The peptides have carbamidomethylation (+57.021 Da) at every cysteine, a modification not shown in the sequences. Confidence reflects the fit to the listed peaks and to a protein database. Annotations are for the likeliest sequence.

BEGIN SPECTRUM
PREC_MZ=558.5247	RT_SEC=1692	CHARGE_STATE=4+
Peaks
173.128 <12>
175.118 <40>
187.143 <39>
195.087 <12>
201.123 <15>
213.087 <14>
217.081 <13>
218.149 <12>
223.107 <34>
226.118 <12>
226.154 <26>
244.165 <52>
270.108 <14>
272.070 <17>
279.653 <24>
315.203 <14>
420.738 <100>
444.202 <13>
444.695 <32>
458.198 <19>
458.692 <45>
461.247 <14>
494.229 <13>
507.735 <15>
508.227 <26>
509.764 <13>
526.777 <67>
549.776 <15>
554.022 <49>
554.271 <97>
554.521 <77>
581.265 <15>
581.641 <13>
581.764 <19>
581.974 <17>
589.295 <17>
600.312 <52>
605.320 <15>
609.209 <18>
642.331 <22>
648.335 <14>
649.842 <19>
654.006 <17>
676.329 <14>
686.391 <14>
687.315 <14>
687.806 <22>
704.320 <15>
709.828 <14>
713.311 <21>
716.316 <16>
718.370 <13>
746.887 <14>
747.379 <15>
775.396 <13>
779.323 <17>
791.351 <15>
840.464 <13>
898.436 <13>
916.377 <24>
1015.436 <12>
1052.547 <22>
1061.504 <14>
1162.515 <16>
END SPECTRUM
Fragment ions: 175.118 [y1 +R]; 461.247 [y4 +TGQ]; 279.653 [y5++ +P]; 686.391 [y6 +K]; 840.464 [y8 +GP]; 420.738 [y8++]; 1052.547 [y10 +PD]; 526.777 [y10++]; 600.312 [y11++ +F]; 649.842 [y12++ +V]; 718.370 [y13++ +H]; 746.887 [y14++ +G]; 581.641 [y16+++ +HL]; 605.320 [y17+++ +A]; 648.335 [y18+++ +E]; 272.070 [b2-NH3]; 609.209 [b5-NH3]; 916.377 [b8-NH3]; 458.198 [b8-H2O++]; 458.692 [b8-NH3++]; 1015.436 [b9-NH3]; 507.735 [b9-H2O++]; 508.227 [b9-NH3++]; 1162.515 [b10-NH3]; 581.265 [b10-H2O++]; 581.764 [b10-NH3++]; 716.316 [b13-NH3++]; 554.022 [precursor-H2O++++]; 554.271 [precursor-NH3++++]; 195.087 [internal GH]; 213.087 [internal PD]; 226.154 [internal PK]; 270.108 [internal PDG]; 554.521 [precursor-NH3++++ isotope]; 581.974 [y16+++ isotope]
Hits:
* QCEAHLGHVFPDGPKPTGQR (almost certain)
Bonds covered: 13 of 19 | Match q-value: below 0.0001 | From protein: Methionine-R-sulfoxide reductase B2, mitochondrial (Msrb2, Q78J03) | Residues: 141-160 | Stretches of unproven order: Q1-C2, H5-L6, P11-D12, G13-P14, T17-Q19

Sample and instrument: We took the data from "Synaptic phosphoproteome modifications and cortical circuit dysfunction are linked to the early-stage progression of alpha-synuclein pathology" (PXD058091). Origin (species): Mus musculus. Sample conditions: strain: C57; material: sensorimotor cortex homogenate; treatment: alpha-synuclein preformed fibrils; time: 3 months post-injection; extract: phosphopeptide enrichment (PolyMAC). Digestion protease: trypsin. The mass spectrometer used was Orbitrap Fusion Lumos, with HCD as the fragmentation method.